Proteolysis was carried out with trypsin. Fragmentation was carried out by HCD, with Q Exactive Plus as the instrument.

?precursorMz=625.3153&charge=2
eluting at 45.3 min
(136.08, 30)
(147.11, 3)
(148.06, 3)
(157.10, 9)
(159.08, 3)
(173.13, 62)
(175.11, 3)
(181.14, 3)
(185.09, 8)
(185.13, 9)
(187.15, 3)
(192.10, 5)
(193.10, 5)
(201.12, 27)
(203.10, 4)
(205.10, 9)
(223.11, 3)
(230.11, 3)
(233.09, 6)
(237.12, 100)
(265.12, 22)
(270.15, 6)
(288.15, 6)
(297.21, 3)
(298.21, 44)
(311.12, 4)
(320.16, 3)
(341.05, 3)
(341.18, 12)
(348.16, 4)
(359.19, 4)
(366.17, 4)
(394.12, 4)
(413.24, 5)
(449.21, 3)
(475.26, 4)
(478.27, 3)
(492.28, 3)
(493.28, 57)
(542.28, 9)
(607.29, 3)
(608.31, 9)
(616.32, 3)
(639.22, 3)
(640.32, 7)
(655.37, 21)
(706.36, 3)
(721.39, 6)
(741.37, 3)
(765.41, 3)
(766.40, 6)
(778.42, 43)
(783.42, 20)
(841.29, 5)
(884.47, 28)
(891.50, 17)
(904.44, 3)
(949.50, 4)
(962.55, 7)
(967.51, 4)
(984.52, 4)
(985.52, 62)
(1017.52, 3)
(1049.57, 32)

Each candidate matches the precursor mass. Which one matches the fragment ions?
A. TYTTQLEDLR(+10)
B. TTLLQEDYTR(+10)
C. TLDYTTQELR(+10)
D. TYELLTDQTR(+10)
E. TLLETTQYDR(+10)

TYTTQLEDLR(+10), choice A. How many b and y ions does each candidate match? 10 for A, 2 for B, 2 for C, 4 for D and 1 for E.

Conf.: probable, 90%
Assigned peaks:
Y immonium 136.08
int(TT-CO) 175.11
int(TT-H2O) 185.09
y1 185.13
int(TT) 203.10
int(TQ) 230.11
a2 237.12
b2 265.12
y2 298.21
b3-H2O 348.16
b3 366.17
y3 413.24
b4-H2O 449.21
y4 542.28
parent-H2O++ 616.32
y5 655.37
y6-H2O 765.41
y6-NH3 766.40
y6 783.42
y7 884.47
y8-H2O 967.51
y8 985.52